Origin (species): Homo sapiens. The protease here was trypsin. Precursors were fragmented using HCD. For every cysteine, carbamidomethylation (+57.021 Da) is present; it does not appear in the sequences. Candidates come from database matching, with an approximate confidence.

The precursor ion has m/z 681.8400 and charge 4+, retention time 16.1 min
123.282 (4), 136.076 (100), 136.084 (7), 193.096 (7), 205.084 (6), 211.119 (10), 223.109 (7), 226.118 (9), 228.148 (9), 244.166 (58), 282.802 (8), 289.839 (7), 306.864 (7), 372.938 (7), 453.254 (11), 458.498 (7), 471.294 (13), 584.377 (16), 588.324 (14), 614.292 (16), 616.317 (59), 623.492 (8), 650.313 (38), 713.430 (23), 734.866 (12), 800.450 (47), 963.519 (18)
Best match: ARPQYPQEQEAIGYEYSEINIPK selected as M+1 (confidence 90%)
Chemical formula: C122H183N31O40
Bonds covered: 11 of 22
Measured neutral mass: 2723.331 Da (M+1 peak)
Stretches of unproven order: A1-R2, P3-Q4, P6-E10, A11-G13, Y14-E15, N20-I21, P22-K23
Ions assigned: 136.076: imm Y, 211.119: b2-NH3, 226.118: int(PQ), 228.148: b2, 244.166: y2, 453.254: b4, 471.294: y4, 584.377: y5, 588.324: a5, 614.292: b10 2+, 616.317: b5, 713.430: y6, 734.866: b13 2+, 800.450: y7, 963.519: y8